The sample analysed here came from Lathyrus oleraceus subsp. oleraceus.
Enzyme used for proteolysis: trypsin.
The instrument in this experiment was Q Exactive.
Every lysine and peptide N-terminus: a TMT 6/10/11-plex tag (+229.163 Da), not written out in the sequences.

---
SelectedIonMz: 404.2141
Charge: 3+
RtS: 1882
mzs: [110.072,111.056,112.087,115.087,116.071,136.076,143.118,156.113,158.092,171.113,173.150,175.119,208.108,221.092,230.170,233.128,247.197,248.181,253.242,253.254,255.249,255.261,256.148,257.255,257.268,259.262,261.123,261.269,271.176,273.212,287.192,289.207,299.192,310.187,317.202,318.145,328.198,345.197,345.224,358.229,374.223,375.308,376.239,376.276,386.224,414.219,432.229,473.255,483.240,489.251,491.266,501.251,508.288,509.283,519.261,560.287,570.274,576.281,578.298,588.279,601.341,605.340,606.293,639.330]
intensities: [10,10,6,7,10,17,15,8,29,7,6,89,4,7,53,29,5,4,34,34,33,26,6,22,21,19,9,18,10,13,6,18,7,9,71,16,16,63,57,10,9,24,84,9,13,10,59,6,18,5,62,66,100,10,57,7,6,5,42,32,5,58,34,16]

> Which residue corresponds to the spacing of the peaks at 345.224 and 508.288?
Peak-to-peak difference 163.064; matches tyrosine (Y), residue mass 163.063.

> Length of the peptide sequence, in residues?
9 amino acid residues.

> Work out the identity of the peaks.
112.087 is imm(R-NH3) | 136.076 is imm(Y) | 143.118 is GL-CO internal | 158.092 is y1-NH3 | 171.113 is GL internal | 175.119 is y1 | 221.092 is YG internal | 230.170 is intact tag | 233.128 is PY-CO internal | 261.123 is PY internal | 271.176 is y2-NH3 | 317.202 is a1 | 318.145 is PYG internal | 328.198 is y3-NH3 | 345.197 is b1 | 345.224 is y3 | 414.219 is b2-H2O | 432.229 is b2 | 491.266 is a3 | 501.251 is b3-H2O | 508.288 is y4 | 519.261 is b3 | 578.298 is a4 | 588.279 is b4-H2O | 605.340 is y5 | 606.293 is b4

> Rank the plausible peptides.
DSSSPYGLR
Match probability: 0.99

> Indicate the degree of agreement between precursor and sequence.
Referenced to the computed m/z of 404.2137, the error is +1.0 ppm.

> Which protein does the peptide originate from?
Seed linoleate 9S-lipoxygenase-2 (LOX1.2, P14856, Pisum sativum), residues 620 to 628 (not unique: other genes encoding it, 1).

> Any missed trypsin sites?
No missed sites.